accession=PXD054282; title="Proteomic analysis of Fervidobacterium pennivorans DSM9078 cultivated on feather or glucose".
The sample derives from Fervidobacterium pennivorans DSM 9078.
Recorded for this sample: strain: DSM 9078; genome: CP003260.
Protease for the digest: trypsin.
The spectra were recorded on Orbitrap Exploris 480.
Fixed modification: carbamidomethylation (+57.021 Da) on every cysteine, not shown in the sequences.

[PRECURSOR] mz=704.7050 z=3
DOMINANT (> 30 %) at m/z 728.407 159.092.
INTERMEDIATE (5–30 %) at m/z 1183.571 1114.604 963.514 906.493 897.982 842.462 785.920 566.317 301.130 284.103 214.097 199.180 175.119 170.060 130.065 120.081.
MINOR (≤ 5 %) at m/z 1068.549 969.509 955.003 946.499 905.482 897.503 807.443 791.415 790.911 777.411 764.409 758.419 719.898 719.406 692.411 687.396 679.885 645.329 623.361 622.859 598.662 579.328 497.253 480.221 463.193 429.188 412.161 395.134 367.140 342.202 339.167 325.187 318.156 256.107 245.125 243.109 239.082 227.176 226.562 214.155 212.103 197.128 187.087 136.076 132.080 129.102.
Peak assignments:
immonium F: 120.081
immonium W: 159.092
y1: 175.119
PN internal: 212.103
NQ internal: 243.109
y2-NH3: 245.125
b2-NH3: 284.103
b2: 301.130
PNL internal: 325.187
b3-NH3: 412.161
b3: 429.188
y10^2+: 566.317
y5: 579.328
y11^2+: 622.859
y11^2+ isotope: 623.361
y12^2+: 679.885
y6: 692.411
y13-H2O^2+: 719.406
y13-NH3^2+: 719.898
y13^2+: 728.407
y14-NH3^2+: 777.411
y14^2+: 785.920
y7: 807.443
y15^2+: 842.462
y16-NH3^2+: 897.982
y16^2+: 906.493
y17-NH3^2+: 955.003
y17^2+: 963.514
y10-NH3: 1114.604
Suggested sequence: WNQIDPNLPARDIVAFSR, probability 99%
Formula: C95H146N28O27; Theoretical neutral mass: 2111.0912 Da; Share of listed intensity explained: 73%; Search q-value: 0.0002; Taxon: Fervidobacterium pennivorans; Residues the ladder does not order: P9-R11, V14-S17
Another precursor seems to contribute: IIDYFINENLR, 2+, precursor 705.38. Ions: b2 227.176, b3 342.202, y5 645.329, y6 758.419, y7 905.482, y8 1068.549, y9 1183.571